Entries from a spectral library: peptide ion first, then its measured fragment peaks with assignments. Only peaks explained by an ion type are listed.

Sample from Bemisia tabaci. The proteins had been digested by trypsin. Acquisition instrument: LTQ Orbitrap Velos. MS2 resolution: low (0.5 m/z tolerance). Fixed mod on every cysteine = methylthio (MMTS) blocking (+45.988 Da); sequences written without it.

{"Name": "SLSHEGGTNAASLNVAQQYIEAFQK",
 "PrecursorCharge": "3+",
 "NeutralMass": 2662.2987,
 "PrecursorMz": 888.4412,
 "moz": [422.42, 493.34, 622.28, 623.33, 670.43, 720.03, 735.51, 755.58, 810.51, 819.58, 874.58, 898.42, 899.39, 956.45, 965.11, 1021.96, 1025.38, 1026.41, 1027.41, 1086.20, 1112.64, 1121.61, 1154.46, 1155.45, 1225.45, 1259.26, 1324.53, 1438.51],
 "I": [360, 494, 835, 194, 259, 977, 507, 385, 199, 428, 293, 632, 338, 243, 550, 524, 365, 497, 315, 848, 777, 999, 453, 298, 838, 468, 215, 319],
 "assignment": ["y_3+", "y_4+", "y_5+", "y_5+ 13C", "b_14++", "y_12++ or b_15++", "y_6+", "b_16++", "b_17-H2O++", "b_17++", "b_18-H2O++", "y_7+", "y_7+ 13C", "b_19-NH3++ or b_19-H2O++", "b_19++", "b_20++", "b_11+", "y_8+", "y_8+ 13C", "b_21++", "b_12+ or b_22-H2O++", "b_22++", "y_9+", "y_9+ 13C", "y_10+ or b_13+", "b_24++", "y_11+", "b_15+ or y_12+"]}
Estimated probability: 0.99